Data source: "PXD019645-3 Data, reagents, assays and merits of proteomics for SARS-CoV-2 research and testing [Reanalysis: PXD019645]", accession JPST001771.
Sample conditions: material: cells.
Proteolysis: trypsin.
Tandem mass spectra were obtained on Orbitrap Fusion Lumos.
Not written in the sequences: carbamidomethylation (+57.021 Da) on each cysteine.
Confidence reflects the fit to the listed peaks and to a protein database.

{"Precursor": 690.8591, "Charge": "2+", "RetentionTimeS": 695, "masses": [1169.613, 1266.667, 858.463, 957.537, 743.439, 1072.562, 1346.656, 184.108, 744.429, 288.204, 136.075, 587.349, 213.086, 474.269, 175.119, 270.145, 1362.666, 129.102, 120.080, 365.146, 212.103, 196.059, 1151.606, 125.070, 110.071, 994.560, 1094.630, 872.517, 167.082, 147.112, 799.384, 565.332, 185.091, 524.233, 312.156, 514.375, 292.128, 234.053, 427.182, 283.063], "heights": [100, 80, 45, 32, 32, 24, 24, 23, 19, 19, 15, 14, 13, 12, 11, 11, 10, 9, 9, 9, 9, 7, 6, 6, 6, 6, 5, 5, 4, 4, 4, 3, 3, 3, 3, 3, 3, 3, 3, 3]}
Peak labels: 1169.61 y11, 1266.67 y12, 858.46 y8, 957.54 y9, 743.44 y7, 1072.56 y10, 184.11 a2, 288.20 y2, 587.35 y5, 213.09 PD internal, 474.27 y4, 175.12 y1, 212.10 b2, 1151.61 y11-18, 185.09 PD-28 internal, 524.23 PPDVD internal, 312.16 PDV internal, 292.13 b3-17, 427.18 PDVD internal
Rank 1: NPPDVDGVIGEIR (0.99)
Modified residues: none; Monoisotopic mass: 1379.7045 Da; Error: -0.6 ppm; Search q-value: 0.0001; Residues the ladder does not order: G7-V8, G10-E11